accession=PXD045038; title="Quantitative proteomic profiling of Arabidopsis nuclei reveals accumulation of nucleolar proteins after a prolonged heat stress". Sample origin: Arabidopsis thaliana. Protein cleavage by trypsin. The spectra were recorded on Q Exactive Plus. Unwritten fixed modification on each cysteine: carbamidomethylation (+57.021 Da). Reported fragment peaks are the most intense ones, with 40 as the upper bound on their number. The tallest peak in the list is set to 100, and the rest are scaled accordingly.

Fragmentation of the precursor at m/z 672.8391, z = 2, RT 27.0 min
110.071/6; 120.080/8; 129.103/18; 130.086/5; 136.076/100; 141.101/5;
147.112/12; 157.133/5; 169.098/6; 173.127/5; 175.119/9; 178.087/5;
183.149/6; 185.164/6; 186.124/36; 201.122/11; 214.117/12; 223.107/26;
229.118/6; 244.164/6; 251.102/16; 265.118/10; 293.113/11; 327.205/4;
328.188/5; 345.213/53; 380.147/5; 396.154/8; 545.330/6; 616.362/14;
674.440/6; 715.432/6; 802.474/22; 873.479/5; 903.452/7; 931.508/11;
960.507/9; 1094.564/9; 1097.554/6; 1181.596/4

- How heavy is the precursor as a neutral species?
  First m/z − 1.00728, then × 2: 1343.664 Da.

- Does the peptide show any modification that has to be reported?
  No, none.

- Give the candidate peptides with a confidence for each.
  - YSYESVASIPTK (almost certain, 99%)

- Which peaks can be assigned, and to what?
  129.10: y1-H2O
130.09: y1-NH3
136.08: immonium Y
147.11: y1
173.13: int(SI-CO)
201.12: int(SI)
223.11: a2
251.10: b2
265.12: int(YE-CO)
293.11: int(YE)
327.21: y3-H2O
328.19: y3-NH3
345.21: y3
396.15: b3-H2O
545.33: y5
616.36: y6
715.43: y7
802.47: y8
931.51: y9
1094.56: y10
1181.60: y11

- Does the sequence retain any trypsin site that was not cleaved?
  Missed cleavages: none.

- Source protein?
  Uricase (At2g26230, O04420), residues 194 to 205; number of other genes with the same peptide: 3.